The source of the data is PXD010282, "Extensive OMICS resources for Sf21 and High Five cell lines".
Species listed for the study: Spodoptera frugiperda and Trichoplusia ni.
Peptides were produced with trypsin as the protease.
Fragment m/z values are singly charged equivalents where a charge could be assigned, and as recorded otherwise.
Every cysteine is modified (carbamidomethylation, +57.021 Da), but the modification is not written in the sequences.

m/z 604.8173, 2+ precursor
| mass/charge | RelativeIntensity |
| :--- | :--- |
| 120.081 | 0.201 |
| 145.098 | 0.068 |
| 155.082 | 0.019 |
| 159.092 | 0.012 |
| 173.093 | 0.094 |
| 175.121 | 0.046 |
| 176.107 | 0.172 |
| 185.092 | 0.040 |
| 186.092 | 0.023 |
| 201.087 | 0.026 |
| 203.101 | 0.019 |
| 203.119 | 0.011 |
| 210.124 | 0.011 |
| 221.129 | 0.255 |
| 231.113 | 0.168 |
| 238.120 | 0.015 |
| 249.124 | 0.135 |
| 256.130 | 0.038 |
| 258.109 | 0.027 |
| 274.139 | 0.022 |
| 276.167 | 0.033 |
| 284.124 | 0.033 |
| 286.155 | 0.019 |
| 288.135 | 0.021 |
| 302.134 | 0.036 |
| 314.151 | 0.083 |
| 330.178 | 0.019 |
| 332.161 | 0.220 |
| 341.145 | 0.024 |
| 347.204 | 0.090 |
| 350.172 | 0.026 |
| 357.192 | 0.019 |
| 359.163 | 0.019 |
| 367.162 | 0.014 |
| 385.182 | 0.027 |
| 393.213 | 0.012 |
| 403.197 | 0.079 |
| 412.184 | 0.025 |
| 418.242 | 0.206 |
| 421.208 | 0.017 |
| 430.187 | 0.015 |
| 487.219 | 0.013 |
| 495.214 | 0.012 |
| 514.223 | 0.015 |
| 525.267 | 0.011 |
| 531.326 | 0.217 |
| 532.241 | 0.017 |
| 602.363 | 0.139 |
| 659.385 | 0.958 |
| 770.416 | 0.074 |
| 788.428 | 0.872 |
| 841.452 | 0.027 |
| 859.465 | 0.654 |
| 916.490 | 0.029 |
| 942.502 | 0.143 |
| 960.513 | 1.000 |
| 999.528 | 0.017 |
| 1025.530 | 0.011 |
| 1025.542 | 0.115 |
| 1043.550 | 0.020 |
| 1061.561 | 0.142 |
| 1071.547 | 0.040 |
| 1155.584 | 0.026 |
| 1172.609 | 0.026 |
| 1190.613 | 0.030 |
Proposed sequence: FTTAEGALAATR
Conf.: near certain
PTMs: none
Mass error: +0.3 ppm
Bonds covered: 11 of 11
Protein match: Zinc finger protein ZPR1-like (LOC113507437, A0A7E5WYZ7)
Taxon: Trichoplusia ni
Measured neutral mass: 1207.620 Da
Residues whose order the peaks leave open: none
Annotation: 175.121 = y1 | 276.167 = y2 | 347.204 = y3 | 418.242 = y4 | 531.326 = y5 | 602.363 = y6 | 659.385 = y7 | 788.428 = y8 | 859.465 = y9 | 960.513 = y10 | 1061.561 = y11 | 249.124 = b2 | 350.172 = b3 | 421.208 = b4 | 330.178 = y3-NH3 | 770.416 = y8-H2O | 841.452 = y9-H2O | 942.502 = y10-H2O | 1043.550 = y11-H2O | 231.113 = b2-H2O | 332.161 = b3-H2O | 403.197 = b4-H2O | 532.241 = b5-H2O | 221.129 = a2 | 393.213 = a4 | 145.098 = int(TA-CO) | 155.082 = int(TA-H2O) | 173.093 = int(TA) | 201.087 = int(AE) | 256.130 = int(TTA-H2O) | 258.109 = int(AEG) | 274.139 = int(TTA) | 284.124 = int(TAE-H2O) | 302.134 = int(TAE) | 120.081 = immonium F